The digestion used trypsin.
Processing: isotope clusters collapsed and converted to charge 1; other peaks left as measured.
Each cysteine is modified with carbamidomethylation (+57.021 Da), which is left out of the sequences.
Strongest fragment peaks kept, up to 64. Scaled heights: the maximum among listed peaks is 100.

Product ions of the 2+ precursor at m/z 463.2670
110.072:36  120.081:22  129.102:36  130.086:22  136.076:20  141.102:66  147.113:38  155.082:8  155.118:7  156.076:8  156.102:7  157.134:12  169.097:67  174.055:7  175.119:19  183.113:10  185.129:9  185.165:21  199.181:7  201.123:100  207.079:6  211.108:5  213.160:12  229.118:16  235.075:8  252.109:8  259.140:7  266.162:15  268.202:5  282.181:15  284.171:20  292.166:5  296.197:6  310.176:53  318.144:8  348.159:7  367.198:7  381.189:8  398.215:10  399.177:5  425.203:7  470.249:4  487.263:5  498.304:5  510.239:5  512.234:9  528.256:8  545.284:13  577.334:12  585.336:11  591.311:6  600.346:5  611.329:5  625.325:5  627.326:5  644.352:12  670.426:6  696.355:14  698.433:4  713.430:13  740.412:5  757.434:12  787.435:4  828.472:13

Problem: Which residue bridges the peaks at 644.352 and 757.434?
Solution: It works out to 113.082, which fits leucine or isoleucine (L/I) (residue mass 113.084).

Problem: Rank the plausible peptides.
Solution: PALVFNHK, confident, 99%

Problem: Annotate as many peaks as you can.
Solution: imm H = 110.072, imm F = 120.081, y1-H2O = 129.102, y1-NH3 = 130.086, a2 = 141.102, y1 = 147.113, int AL-CO = 157.134, b2 = 169.097, int AL = 185.129, int LV-CO = 185.165, int LV = 213.160, int NH = 252.109, y2-H2O = 266.162, b3 = 282.181, y2 = 284.171, y3-NH3 = 381.189, y3 = 398.215, int FNH = 399.177, y4-NH3 = 528.256, y4 = 545.284, y5-NH3 = 627.326, y5 = 644.352, y6-NH3 = 740.412, y6 = 757.434, y7 = 828.472